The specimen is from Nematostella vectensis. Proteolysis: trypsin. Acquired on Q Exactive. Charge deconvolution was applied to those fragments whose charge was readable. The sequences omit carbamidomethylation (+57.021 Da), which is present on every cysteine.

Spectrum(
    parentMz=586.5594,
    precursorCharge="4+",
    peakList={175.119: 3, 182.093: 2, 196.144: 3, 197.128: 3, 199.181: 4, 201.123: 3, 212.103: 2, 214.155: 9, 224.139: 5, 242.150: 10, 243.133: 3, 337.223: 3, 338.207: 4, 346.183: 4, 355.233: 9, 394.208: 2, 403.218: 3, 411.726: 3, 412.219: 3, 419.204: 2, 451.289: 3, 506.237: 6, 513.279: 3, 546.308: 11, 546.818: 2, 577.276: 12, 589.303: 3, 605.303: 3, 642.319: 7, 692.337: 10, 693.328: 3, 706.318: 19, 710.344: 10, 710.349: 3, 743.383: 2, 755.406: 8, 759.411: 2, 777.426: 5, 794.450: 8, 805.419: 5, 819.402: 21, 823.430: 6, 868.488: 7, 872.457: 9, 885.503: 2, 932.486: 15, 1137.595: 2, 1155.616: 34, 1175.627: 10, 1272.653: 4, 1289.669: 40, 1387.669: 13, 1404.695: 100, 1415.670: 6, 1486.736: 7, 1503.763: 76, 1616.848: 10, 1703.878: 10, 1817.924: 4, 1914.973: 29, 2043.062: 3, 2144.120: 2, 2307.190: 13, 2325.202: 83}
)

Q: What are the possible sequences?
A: QATKPNSLVDNFRPTQSLNGR (99%)

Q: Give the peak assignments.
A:
* 175.119 = y1
* 182.093 = b2-H2O
* 201.123 = int. SL
* 212.103 = int. PN
* 346.183 = y3
* 411.726 = b8-H2O(2+)
* 412.219 = b4-NH3
* 710.349 = b7-NH3
* 743.383 = y13-H2O(2+)
* 823.430 = b8-NH3
* 872.457 = y8
* 1175.627 = y10
* 1272.653 = y11-NH3
* 1289.669 = y11
* 1387.669 = y12-NH3
* 1404.695 = y12
* 1486.736 = y13-NH3
* 1503.763 = y13
* 1616.848 = y14
* 1703.878 = y15
* 1817.924 = y16
* 1914.973 = y17
* 2043.062 = y18
* 2144.120 = y19

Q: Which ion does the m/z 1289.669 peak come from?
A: m/z: 1289.669 | Ion: y11 | Description: the last 11 residues (NFRPTQSLNGR), charge 1+